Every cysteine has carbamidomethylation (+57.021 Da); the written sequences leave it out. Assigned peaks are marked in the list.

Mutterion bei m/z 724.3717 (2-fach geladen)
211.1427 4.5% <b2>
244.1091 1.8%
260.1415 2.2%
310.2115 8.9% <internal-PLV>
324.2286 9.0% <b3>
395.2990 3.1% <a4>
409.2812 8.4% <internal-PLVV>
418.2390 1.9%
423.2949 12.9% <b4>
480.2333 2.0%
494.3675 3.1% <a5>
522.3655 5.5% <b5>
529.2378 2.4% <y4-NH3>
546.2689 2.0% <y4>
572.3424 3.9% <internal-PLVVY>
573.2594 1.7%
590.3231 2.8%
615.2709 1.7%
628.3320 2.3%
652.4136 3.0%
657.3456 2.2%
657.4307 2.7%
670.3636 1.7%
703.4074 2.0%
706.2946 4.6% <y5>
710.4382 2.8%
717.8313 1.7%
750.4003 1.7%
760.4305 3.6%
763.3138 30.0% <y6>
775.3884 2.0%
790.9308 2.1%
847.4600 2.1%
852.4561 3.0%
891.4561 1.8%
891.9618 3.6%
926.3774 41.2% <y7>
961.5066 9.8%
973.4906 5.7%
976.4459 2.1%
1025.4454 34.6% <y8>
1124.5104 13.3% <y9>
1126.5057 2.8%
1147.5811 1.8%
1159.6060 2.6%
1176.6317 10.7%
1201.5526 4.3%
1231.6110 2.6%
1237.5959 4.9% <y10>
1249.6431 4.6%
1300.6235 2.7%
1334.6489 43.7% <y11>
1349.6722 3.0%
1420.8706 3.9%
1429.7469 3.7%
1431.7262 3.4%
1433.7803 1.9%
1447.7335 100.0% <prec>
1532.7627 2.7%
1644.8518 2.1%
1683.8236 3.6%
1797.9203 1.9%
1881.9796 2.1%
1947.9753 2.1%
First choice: IPLVVYGCQNER (99%)
Elemental formula: C63H102N18O19S; Calculated mass: 1446.7289 Da; Mass error: -0.1 ppm; Share of listed intensity explained: 72%; Bond coverage: 8 of 11; Protein: tRNA-specific adenosine deaminase 2 (Adat2, Q6P6J0); Taxon: Mus musculus; Neutral mass: 1446.729 Da

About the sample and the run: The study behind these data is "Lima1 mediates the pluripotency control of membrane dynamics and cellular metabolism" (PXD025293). Derived from Mus musculus. Sample conditions: treatment: proximity-dependent biotinylation of Lima1 interactors; extract: anti-biotin antibody enrichment of biotinylated peptides. Digest: trypsin. The experiment used timsTOF Pro as its mass spectrometer. Note that fragments of known charge are reported as if singly charged.